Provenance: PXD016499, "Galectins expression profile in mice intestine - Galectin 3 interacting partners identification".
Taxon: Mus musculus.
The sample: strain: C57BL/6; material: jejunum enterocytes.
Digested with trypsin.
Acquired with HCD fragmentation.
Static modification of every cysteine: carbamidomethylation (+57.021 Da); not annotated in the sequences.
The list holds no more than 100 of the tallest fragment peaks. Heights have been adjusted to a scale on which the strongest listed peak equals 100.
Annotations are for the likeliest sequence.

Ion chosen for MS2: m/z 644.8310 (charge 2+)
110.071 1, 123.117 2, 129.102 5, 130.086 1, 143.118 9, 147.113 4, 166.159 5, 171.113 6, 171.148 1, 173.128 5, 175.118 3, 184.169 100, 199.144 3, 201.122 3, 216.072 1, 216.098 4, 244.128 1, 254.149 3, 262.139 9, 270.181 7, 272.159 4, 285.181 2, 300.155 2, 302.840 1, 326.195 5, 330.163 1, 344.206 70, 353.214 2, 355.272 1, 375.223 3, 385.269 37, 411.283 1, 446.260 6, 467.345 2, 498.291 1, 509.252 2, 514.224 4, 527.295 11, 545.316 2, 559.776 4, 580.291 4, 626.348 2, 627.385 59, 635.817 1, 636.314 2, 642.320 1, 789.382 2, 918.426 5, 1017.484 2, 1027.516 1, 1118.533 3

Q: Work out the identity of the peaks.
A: imm(H) = 110.071; y1-18 = 129.102; y1-17 = 130.086; a2 = 143.118; y1 = 147.113; b2 = 171.113; y2-18 = 244.128; b3-18 = 254.149; y2 = 262.139; b3 = 272.159; b4-18 = 353.214; y8^2+ = 509.252; y4 = 514.224; y9^2+ = 559.776; parent-18^2+ = 635.817; parent-17^2+ = 636.314; y5 = 642.320; y6 = 789.382; y7 = 918.426; b9 = 1027.516; y9 = 1118.533

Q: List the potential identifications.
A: AVTVEFKHDDK
Probability correct: 0.99
Also possible: -

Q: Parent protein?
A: SEC24 homolog D, COPII coat complex component (Sec24d, Q6NXL1), residues 726 to 736.

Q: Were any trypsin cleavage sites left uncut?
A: Yes: after K7 (1 in all).